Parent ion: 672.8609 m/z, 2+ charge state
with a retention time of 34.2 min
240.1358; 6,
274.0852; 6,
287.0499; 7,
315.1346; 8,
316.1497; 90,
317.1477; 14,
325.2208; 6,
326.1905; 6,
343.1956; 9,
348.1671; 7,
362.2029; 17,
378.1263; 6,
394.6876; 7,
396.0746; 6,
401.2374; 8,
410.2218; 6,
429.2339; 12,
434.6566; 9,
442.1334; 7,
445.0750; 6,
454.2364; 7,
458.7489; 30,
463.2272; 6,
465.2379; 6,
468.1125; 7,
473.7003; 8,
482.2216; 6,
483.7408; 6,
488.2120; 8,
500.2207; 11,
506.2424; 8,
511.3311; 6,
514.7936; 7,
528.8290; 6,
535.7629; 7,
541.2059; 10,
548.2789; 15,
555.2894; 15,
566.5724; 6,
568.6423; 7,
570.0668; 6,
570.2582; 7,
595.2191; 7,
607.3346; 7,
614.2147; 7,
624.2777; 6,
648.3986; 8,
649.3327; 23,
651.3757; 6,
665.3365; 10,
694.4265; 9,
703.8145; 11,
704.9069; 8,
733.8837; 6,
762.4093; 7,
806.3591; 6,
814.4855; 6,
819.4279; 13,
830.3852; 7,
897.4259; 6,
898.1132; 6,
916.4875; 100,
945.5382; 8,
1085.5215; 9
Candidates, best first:
  SVELPGLTWGASK | about even, 50%
  SVEIPGLTWGASK | about even, 50%
Precursor neutral mass: 1343.707 Da
Annotation for the first candidate: 316.1497 [b3] | 362.2029 [y4] | 401.2374 [a4] | 410.2218 [y8++] | 429.2339 [b4] | 458.7489 [y9++] | 548.2789 [y5] | 555.2894 [int(PGLTW)] | 649.3327 [y6] | 762.4093 [y7] | 819.4279 [y8] | 916.4875 [y9]

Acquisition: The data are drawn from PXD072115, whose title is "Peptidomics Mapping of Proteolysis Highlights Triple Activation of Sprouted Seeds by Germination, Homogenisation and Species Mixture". Measurements were performed with timsTOF Pro as the instrument.